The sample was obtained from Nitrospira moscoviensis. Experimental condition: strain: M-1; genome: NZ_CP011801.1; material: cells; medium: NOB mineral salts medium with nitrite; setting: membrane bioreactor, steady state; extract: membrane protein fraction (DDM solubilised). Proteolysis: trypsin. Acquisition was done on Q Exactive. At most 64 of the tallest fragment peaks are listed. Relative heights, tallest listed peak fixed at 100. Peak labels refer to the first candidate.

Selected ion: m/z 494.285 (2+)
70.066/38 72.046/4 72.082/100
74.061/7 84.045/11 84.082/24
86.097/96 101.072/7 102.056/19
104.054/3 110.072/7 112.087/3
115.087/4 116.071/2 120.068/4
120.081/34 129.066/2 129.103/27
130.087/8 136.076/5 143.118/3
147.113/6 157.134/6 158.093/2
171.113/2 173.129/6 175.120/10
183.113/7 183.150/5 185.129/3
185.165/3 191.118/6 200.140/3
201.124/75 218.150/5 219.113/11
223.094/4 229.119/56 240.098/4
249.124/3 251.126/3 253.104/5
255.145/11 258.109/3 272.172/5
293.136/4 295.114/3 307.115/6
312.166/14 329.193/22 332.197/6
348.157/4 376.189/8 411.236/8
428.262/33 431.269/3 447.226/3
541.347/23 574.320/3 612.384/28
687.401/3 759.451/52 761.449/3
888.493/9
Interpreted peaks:
m/z 72.082: immonium V
m/z 86.097: immonium L/I
m/z 201.124: a2
m/z 229.119: b2
m/z 759.451: y7
m/z 70.066: immonium P
m/z 120.081: immonium F
m/z 428.262: y4
m/z 612.384: y6
m/z 541.347: y5
m/z 329.193: y3
m/z 102.056: immonium E
m/z 312.166: y3-NH3
m/z 219.113: internal FA
m/z 255.145: y2-NH3
m/z 84.045: immonium E-H2O
m/z 175.120: y1
m/z 888.493: y8
m/z 376.189: b3
m/z 411.236: y4-NH3
m/z 191.118: internal FA-CO
m/z 157.134: internal AI-CO
m/z 332.197: internal FAI
m/z 272.172: y2
m/z 348.157: internal EFA
m/z 185.129: internal AI
m/z 447.226: b4
m/z 112.087: immonium R-NH3
m/z 431.269: internal FAIV
m/z 158.093: y1-NH3
Assignment: VEFAIVGPR (99%)
Monoisotopic mass: 986.5549 Da; Backbone bonds with an ion: 8 of 8; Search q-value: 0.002; Source protein: PorV/PorQ family protein (NITMOv2_2288, A0A0K2GCV8); Organism: Nitrospira moscoviensis; Observed mass: 986.555 Da; Termini: one end was not made by the enzyme; Order taken from the database: none